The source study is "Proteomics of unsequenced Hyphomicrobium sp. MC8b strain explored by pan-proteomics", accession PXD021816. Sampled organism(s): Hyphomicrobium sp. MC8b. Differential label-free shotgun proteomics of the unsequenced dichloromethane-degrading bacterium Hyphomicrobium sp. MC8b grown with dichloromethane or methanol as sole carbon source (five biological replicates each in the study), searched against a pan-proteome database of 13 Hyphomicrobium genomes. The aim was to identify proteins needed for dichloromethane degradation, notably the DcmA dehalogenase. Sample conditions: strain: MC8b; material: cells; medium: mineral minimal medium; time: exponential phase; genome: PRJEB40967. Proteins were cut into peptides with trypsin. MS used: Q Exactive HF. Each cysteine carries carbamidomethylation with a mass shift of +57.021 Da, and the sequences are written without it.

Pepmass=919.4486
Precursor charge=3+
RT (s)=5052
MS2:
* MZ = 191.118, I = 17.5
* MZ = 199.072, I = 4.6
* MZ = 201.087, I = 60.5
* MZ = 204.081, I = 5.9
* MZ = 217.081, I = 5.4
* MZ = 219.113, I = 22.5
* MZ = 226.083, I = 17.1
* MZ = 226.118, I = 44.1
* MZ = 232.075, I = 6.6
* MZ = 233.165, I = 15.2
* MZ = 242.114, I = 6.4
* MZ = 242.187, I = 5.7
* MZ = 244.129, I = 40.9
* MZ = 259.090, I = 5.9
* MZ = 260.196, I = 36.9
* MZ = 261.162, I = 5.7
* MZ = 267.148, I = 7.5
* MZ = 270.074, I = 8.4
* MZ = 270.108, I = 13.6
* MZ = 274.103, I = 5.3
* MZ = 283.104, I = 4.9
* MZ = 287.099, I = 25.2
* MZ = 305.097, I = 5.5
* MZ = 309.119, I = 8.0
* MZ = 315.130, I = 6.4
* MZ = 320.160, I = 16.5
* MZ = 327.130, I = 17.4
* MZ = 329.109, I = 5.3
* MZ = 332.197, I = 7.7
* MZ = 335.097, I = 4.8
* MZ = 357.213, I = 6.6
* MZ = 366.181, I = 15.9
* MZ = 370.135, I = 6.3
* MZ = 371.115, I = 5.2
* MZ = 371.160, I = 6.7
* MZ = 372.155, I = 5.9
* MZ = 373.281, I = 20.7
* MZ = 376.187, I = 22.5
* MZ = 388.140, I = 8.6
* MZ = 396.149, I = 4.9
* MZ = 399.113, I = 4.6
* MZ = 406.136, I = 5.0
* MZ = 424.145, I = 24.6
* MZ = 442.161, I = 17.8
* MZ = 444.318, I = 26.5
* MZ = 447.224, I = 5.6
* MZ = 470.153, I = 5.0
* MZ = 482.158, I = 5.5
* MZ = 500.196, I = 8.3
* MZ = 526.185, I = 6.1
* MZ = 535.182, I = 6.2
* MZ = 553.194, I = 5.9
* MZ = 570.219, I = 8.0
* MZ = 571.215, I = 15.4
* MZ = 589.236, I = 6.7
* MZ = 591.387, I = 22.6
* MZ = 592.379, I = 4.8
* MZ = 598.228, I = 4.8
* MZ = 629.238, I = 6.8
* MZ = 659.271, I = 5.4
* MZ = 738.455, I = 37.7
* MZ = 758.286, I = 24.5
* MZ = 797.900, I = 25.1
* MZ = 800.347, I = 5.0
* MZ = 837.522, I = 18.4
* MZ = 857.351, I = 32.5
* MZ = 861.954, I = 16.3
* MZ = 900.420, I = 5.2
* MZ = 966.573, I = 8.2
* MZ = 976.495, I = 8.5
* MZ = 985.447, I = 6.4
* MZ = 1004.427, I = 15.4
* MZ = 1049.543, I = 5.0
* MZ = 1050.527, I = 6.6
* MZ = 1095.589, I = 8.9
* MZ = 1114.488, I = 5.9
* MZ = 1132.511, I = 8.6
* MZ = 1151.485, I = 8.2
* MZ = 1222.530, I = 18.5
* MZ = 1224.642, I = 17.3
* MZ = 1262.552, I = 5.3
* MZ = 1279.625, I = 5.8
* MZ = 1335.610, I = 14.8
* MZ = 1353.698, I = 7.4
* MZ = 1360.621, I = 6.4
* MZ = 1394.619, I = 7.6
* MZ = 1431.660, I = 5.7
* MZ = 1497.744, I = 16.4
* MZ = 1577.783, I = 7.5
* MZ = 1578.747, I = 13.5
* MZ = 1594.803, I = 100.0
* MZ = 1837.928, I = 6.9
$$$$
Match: AENGDTAFLDKPGSEEEEVFFALLK
Probability: 99%
Could also be: none close
PTMs: none
Bonds covered: 17 of 24
Protein match: Adenosylhomocysteinase (ahcY, A0A1I7MV39)
Residues the ladder does not order: A1-E2, D5-A7, F8-L9, G13-S14, L24-K25
Ion assignments: [(260.20, "y2 +LK"), (373.28, "y3 +L"), (444.32, "y4 +A"), (591.39, "y5 +F"), (738.46, "y6 +F"), (837.52, "y7 +V"), (966.57, "y8 +E"), (1224.64, "y10 +EE"), (1353.70, "y11 +E"), (1497.74, "y13 +GS"), (1594.80, "y14 +P"), (797.90, "y14^2"), (861.95, "y15^2 +K"), (1837.93, "y16 +D"), (1049.54, "y18^2 +FL"), (201.09, "b2 +AE"), (315.13, "b3 +N"), (372.16, "b4 +G"), (659.27, "b7 +DTA"), (242.19, "y2-H2O"), (1577.78, "y14-NH3"), (470.15, "b5-NH3"), (570.22, "b6-H2O"), (242.11, "PGS internal"), (274.10, "GDT internal"), (287.10, "NGD internal"), (320.16, "TAF internal"), (332.20, "AFL internal"), (357.21, "LDK internal"), (366.18, "FFA internal"), (376.19, "FLD internal"), (447.22, "AFLD internal"), (500.20, "PGSEE internal"), (629.24, "PGSEEE internal")]